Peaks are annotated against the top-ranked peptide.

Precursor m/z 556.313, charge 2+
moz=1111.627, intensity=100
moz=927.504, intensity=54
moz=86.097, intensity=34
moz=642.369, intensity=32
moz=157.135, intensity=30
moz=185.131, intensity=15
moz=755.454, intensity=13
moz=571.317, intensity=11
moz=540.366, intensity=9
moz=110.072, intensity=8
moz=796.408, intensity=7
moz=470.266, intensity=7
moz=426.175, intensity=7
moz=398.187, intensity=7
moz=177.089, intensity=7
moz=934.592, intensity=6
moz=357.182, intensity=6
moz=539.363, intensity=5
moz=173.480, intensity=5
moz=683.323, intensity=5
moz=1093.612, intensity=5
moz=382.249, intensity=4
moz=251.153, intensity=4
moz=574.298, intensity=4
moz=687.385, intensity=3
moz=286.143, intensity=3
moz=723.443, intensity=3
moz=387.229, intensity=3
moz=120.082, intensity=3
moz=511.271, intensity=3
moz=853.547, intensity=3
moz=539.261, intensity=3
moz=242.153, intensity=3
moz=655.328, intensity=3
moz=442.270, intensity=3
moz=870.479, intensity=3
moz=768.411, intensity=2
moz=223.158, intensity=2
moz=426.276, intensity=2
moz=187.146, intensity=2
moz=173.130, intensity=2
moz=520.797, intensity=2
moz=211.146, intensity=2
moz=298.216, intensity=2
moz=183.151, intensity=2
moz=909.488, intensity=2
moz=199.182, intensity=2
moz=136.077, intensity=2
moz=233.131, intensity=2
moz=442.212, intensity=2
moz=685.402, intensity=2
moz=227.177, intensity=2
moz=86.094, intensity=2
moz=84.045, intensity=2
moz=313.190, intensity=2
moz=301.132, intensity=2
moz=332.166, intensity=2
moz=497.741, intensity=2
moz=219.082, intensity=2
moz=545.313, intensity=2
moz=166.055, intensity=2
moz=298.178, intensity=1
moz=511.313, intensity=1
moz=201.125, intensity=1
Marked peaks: y_3 +HLL 382.249, y_4 +Y 545.313, y_5 +P 642.369, y_6 +L 755.454, y_7 +D 870.479, y_8 +G 927.504, y_9 2+ +L 520.797, b_2 +AL 185.131, b_3 +G 242.153, b_4 +D 357.182, b_5 +L 470.266, y_2-H2O 227.177, y_8-H2O 909.488, a_2 157.135, a_5 442.270, prec 1111.627, int LP-CO 183.151, int LP 211.146, int HL-CO 223.158, int HL 251.153, int LGD 286.143, int YH 301.132, int PYH 398.187, int LPYH 511.271, immonium L/I 86.097, immonium H 110.072, immonium Y 136.077
Candidate peptides:
- ALGDLPYHLL | high
Modifications: none; Formula: C53H82N12O14; Calculated mass: 1110.6073 Da; Backbone bonds with an ion: 7 of 9; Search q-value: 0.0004; Source protein: Telomerase protein component 1 (TEP1, Q99973); Position in protein: 1541-1550; Stretches of unproven order: H8-L10

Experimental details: In terms of species, the sample is from Homo sapiens. No protease step here; the peptides were measured undigested. Instrument of acquisition: Orbitrap Fusion.